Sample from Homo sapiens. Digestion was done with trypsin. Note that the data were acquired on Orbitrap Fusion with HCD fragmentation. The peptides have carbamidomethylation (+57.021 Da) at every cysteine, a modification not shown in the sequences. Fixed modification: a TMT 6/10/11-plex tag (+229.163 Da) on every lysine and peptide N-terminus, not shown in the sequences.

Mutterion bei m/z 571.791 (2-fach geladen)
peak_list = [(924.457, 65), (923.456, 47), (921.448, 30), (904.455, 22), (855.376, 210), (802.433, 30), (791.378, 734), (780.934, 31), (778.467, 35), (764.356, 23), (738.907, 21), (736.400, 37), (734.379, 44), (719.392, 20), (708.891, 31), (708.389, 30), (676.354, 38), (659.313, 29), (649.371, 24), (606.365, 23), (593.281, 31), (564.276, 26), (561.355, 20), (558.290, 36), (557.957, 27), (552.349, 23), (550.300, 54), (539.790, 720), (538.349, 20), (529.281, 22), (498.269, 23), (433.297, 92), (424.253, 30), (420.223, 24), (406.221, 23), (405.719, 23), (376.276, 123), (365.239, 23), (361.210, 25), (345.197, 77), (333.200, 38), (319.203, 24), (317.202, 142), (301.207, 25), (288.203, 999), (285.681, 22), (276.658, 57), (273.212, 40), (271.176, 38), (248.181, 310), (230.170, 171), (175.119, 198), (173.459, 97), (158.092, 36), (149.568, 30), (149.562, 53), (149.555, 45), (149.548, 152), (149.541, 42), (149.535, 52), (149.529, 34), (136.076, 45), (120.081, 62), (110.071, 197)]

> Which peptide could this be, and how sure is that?
DM[Oxidation]TFDLR, probability 0.95

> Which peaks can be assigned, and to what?
m/z 288.203: y(2)
m/z 791.378: b(5)-CH4SO
m/z 539.790: prec-CH4SO 2+
m/z 855.376: b(5)
m/z 175.119: y(1)
m/z 230.170: whole tag
m/z 317.202: a(1)
m/z 345.197: b(1)
m/z 120.081: imm(F)
m/z 550.300: y(4)
m/z 734.379: y(6)-CH4SO
m/z 676.354: b(4)-CH4SO
m/z 271.176: y(2)-NH3
m/z 158.092: y(1)-NH3
m/z 593.281: b(3)
m/z 529.281: b(3)-CH4SO
m/z 904.455: b(6)-CH4SO

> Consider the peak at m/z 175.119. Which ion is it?
mz=175.119; ion=y(1); description=the last residue (R), charge 1+

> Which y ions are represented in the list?
y1, y2 and y4.